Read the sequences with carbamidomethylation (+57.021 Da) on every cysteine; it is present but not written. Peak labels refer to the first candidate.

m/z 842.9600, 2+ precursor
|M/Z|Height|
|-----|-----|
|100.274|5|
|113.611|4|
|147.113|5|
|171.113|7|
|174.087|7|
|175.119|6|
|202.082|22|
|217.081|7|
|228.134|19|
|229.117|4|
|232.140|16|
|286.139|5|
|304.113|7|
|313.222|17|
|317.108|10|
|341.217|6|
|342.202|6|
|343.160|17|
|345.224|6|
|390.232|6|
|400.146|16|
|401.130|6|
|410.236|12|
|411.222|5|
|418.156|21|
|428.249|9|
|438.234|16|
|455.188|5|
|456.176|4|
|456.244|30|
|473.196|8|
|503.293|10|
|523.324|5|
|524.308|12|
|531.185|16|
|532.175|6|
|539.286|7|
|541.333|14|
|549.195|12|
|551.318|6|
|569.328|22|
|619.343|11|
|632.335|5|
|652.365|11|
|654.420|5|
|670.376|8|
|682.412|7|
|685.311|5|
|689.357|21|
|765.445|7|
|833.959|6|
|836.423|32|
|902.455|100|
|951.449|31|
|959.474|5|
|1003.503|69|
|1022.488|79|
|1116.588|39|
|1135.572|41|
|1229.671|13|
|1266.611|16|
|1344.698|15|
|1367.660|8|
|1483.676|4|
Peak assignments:
- y1 +K, 147.113
- y4 +ATA, 390.232
- y6 +TQ, 619.343
- y9 +PAD, 902.455
- y10 +T, 1003.503
- y11 +L, 1116.588
- y12 +L, 1229.671
- y13 +D, 1344.698
- b2 +LG, 171.113
- b3 +G, 228.134
- b4 +L, 341.217
- b5 +D, 456.244
- b6 +L, 569.328
- b7 +L, 682.412
- b5-H2O, 438.234
- b6-H2O, 551.318
- b8-H2O, 765.445
- a4, 313.222
- a5, 428.249
- a6, 541.333
- a7, 654.420
- precursor-H2O^2+, 833.959
- GLD internal, 286.139
- LDL internal, 342.202
- GGLD internal, 343.160
Hits:
* LGGLDLLTPADTQATAK [99%]
Mods: none | Elemental formula: C73H125N19O26 | Monoisotopic mass: 1683.9043 Da | Matched intensity: 48% | Backbone bonds with an ion: 10 of 16 | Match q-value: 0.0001 | Source protein: SUMO-activating enzyme subunit (AXG93_3384s1190, A0A176WH66) | Protein's organism: Marchantia polymorpha | Neutral mass: 1683.905 Da
Probably mixed in: NSDTMIADFGESAIGR (2+, m/z 842.39): y1 175.119, b2 202.082, y2 232.140, b3 317.108, y3 345.224, b4 418.156, y5 503.293, b5 549.195, y6 632.335, y7 689.357, y8 836.423, y9 951.449, y10 1022.488, y11 1135.572, y12 1266.611, y13 1367.660

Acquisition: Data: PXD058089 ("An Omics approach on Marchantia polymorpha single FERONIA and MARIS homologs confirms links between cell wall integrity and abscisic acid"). Sampled organism(s): Marchantia polymorpha. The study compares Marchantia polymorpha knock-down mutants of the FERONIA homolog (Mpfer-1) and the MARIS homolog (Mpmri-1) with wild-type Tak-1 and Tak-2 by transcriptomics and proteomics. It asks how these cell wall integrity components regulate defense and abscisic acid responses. Recorded for this sample: run type: fraction series; material: thallus with rhizoids; pooled conditions: Tak-1, Tak-2, Mpfer-1, Mpmri-1; extract: strong cation exchange fractionation; fraction: SCX fraction 5. The digesting enzyme was trypsin. Setup: Q Exactive Plus, HCD.